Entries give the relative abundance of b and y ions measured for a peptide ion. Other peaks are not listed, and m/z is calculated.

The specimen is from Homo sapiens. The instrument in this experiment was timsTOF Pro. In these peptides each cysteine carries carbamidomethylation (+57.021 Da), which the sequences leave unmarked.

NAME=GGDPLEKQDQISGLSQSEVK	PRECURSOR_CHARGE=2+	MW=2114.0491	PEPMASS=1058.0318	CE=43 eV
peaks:
• 462.256; 100 (y4)
• 569.257; 22 (b6)
• 677.346; 45 (y6)
• 697.352; 75 (b7)
• 847.452; 18 (y8)
• 934.484; 38 (y9)
• 1290.654; 38 (y12)
END

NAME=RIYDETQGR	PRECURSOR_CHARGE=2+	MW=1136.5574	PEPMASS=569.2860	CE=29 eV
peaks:
• 461.247; 62 (y4)
• 548.283; 67 (b4)
• 590.289; 100 (y5)
• 677.325; 28 (b5)
• 705.316; 31 (y6)
• 778.373; 62 (b6)
• 868.380; 56 (y7)
• 963.453; 28 (b8)
• 981.464; 26 (y8)
END

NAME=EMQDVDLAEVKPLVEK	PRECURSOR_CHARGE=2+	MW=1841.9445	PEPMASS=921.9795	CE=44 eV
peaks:
• 276.155; 15 (y2)
• 375.224; 28 (y3)
• 389.149; 11 (b3)
• 488.308; 6 (y4)
• 504.176; 55 (b4)
• 585.361; 100 (y5)
• 603.244; 23 (b5)
• 713.456; 55 (y6)
• 718.271; 21 (b6)
• 812.524; 16 (y7)
• 831.355; 16 (b7)
• 902.392; 12 (b8)
• 941.567; 33 (y8)
• 1012.604; 31 (y9)
• 1031.435; 13 (b9)
• 1125.688; 2 (y10)
• 1130.503; 9 (b10)
• 1240.715; 34 (y11)
• 1339.783; 2 (y12)
• 1355.651; 3 (b12)
• 1454.810; 12 (y13)
END

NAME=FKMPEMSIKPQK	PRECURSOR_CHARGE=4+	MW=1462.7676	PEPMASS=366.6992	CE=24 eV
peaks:
• 276.171; 32 (b2)
• 350.721; 38 (y6^2)
• 372.224; 100 (y3)
• 407.211; 52 (b3)
• 426.193; 38 (b7^2)
• 500.319; 51 (y4)
• 504.264; 8 (b4)
• 529.289; 39 (y9^2)
• 613.403; 20 (y5)
• 700.435; 19 (y6)
• 831.476; 42 (y7)
END

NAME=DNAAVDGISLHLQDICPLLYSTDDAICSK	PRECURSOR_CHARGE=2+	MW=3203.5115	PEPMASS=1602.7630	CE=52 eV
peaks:
• 394.175; 46 (y3)
• 578.297; 42 (y5)
• 643.268; 100 (b7)
• 693.324; 18 (y6)
• 1093.527; 68 (b11)
• 1272.578; 82 (y11)
END

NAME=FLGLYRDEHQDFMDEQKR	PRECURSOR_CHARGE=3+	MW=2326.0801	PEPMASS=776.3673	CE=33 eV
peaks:
• 303.214; 37 (y2)
• 318.181; 12 (b3)
• 477.229; 64 (y7^2)
• 560.315; 24 (y4)
• 598.772; 100 (y9^2)
• 630.312; 48 (b10^2)
• 667.301; 55 (y10^2)
• 675.342; 24 (y5)
• 687.826; 50 (b11^2)
• 731.823; 56 (y11^2)
• 761.360; 24 (b12^2)
• 806.383; 24 (y6)
• 948.915; 21 (b15^2)
• 948.918; 10 (y14^2)
• 953.451; 37 (y7)
• 1033.971; 61 (y16^2)
• 1068.478; 11 (y8)
• 1076.991; 11 (b17^2)
• 1090.513; 12 (y17^2)
• 1196.536; 51 (y9)
END

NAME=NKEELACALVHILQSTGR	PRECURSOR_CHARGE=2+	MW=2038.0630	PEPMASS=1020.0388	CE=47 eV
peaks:
• 333.188; 14 (y3)
• 372.188; 46 (b3)
• 420.220; 59 (y4)
• 501.230; 87 (b4)
• 548.279; 84 (y5)
• 614.314; 64 (b5)
• 661.363; 69 (y6)
• 685.352; 71 (b6)
• 774.447; 26 (y7)
• 845.382; 88 (b7)
• 911.506; 100 (y8)
• 916.419; 62 (b8)
• 1010.574; 44 (y9)
• 1029.503; 54 (b9)
• 1123.658; 49 (y10)
• 1128.572; 11 (b10)
• 1194.695; 23 (y11)
• 1354.726; 11 (y12)
END